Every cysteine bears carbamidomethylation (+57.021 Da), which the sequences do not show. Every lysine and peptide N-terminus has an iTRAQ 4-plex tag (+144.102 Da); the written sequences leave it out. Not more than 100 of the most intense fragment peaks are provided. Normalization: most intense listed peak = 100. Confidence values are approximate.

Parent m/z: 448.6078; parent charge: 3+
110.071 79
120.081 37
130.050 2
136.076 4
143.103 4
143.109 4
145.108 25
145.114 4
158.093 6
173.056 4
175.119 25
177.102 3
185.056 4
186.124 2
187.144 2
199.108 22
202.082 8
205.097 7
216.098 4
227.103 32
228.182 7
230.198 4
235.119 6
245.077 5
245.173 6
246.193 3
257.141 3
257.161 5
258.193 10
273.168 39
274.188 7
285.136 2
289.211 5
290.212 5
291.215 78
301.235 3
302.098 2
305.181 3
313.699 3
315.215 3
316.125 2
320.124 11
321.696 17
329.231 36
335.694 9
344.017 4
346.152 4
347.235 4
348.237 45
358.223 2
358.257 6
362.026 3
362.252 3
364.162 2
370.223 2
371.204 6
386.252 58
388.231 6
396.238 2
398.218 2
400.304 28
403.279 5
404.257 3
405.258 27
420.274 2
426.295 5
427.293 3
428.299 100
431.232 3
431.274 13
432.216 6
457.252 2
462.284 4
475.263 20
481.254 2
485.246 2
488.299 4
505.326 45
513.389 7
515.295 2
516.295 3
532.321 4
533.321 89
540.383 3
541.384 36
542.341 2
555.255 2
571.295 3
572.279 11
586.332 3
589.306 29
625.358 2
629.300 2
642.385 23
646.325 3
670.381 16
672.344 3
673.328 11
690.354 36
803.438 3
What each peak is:
  145.11 cleaved tag
  158.09 y1-NH3
  175.12 y1
  230.20 a1
  257.16 y2-NH3
  258.19 b1
  274.19 y2
  301.24 a2
  316.13 int. NSN
  329.23 b2
  370.22 y3-H2O
  371.20 y3-NH3
  388.23 y3
  400.30 a3
  427.29 int. VLIT
  428.30 b3
  457.25 y4-H2O
  475.26 y4
  513.39 a4
  541.38 b4
  571.30 y5-H2O
  572.28 y5-NH3
  589.31 y5
  672.34 y6-H2O
  673.33 y6-NH3
  690.35 y6
  803.44 y7
Leading candidate: LAVLITNSNVR
Certainty: 99%
Modifications: only the fixed ones
Calculated monoisotopic mass: 1342.8054 Da
Precursor error: -2.9 ppm
Species: Mus musculus
Observed mass: 1342.802 Da
Residues whose order the peaks leave open: none

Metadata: The material is from Mus musculus. Sample details: material: sperm; itraq mix: Cmtm4 knockout and wild type. Peptides were generated by digestion with trypsin. Mass spectrometer used: Q Exactive.